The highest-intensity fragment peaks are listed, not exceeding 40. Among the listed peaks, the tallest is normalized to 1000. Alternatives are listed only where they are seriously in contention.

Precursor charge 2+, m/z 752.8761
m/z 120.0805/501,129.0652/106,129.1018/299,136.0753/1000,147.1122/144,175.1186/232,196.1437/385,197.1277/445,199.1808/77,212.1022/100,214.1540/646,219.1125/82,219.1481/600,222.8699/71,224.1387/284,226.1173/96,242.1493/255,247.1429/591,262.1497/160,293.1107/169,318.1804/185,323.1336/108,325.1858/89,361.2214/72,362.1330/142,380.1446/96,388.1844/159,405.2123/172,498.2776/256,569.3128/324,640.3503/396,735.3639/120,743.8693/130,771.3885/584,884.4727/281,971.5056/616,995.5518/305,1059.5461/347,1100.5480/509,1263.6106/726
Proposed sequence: QLYESLMAAHVSR
Assignment confidence: 99%
Alternatives: none in contention
Molecular formula: C65H105N19O20S; Monoisotopic mass: 1503.7504 Da; Matched intensity: 61%; Bonds covered: 11 of 12; Observed mass: 1503.738 Da
Marked peaks:
m/z 120.0805/501 <?>,129.0652/106 <?>,129.1018/299 <?>,136.0753/1000 <immonium Y>,147.1122/144 <?>,175.1186/232 <y1>,196.1437/385 <?>,197.1277/445 <?>,199.1808/77 <?>,212.1022/100 <?>,214.1540/646 <a2>,219.1125/82 <?>,219.1481/600 <?>,222.8699/71 <?>,224.1387/284 <b2-H2O>,226.1173/96 <?>,242.1493/255 <b2>,247.1429/591 <?>,262.1497/160 <y2>,293.1107/169 <int. YE>,318.1804/185 <?>,323.1336/108 <?>,325.1858/89 <?>,361.2214/72 <y3>,362.1330/142 <int. YES-H2O>,380.1446/96 <int. YES>,388.1844/159 <b3-NH3>,405.2123/172 <b3>,498.2776/256 <y4>,569.3128/324 <y5>,640.3503/396 <y6>,735.3639/120 <?>,743.8693/130 <precursor-H2O++>,771.3885/584 <y7>,884.4727/281 <y8>,971.5056/616 <y9>,995.5518/305 <?>,1059.5461/347 <?>,1100.5480/509 <y10>,1263.6106/726 <y11>

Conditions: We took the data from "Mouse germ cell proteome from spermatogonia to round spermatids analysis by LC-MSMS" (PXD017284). Material from Mus musculus was analysed. Recorded for this sample: material: male germ cells; fraction: fraction 4. Digestion enzyme: trypsin. Tandem mass spectra were obtained on Q Exactive HF by means of HCD fragmentation.